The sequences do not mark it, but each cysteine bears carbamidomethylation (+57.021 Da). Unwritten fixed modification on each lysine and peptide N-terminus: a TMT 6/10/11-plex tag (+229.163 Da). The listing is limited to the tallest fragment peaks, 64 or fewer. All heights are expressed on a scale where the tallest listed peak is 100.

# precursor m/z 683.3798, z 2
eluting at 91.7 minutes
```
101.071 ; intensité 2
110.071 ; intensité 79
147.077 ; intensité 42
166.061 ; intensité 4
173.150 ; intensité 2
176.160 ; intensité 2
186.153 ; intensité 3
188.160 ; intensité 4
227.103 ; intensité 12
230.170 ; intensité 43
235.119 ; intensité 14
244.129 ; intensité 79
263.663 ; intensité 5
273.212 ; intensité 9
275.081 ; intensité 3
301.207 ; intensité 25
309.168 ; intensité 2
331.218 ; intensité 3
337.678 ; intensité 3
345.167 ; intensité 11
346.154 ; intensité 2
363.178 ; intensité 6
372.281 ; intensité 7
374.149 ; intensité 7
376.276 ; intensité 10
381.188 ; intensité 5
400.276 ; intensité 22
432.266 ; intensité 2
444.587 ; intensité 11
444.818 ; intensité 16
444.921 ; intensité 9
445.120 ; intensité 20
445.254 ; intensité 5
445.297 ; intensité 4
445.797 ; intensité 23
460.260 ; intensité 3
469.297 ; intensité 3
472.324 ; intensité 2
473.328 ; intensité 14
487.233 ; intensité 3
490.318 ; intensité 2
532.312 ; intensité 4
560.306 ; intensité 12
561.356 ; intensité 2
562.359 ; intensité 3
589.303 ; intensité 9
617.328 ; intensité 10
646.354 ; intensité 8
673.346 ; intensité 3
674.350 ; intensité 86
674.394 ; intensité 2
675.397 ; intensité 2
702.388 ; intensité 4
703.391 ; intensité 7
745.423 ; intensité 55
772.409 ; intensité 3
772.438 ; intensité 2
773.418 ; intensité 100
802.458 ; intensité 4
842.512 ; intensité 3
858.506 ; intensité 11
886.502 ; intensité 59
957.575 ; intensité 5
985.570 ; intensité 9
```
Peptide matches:
1. AVCGGVLVHPQ | high
Modifications: only the fixed ones
Elemental formula: C57[13C]4H101N16[15N]O16S
Error: +1.0 ppm
Explained intensity: 77%
Backbone bonds with an ion: 10 of 10
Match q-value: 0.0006
Taxon: Homo sapiens
Precursor neutral mass: 1364.745 Da
Specificity: one end was not made by the enzyme
Order taken from the database: none
Fragment ions:
y1	147.077
y2	244.129
y3	381.188
b1	301.207
b2	400.276
b3	560.306
b4	617.328
b5	674.350
b6	773.418
b7	886.502
b8	985.570
y2-NH3	227.103
y3-H2O	363.178
a1	273.212
a2	372.281
a3	532.312
a5	646.354
a6	745.423
a7	858.506
a8	957.575
int HP	235.119
int CGG	275.081
int VCGG	374.149
immonium Q	101.071
immonium H	110.071
tag ion	230.170

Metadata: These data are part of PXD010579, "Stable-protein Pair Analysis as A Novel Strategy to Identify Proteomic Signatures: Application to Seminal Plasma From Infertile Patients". The specimen is from Homo sapiens. Recorded for this sample: material: seminal plasma. Proteins were proteolysed with trypsin. MS2 spectra: HCD, acquired on LTQ Orbitrap Velos.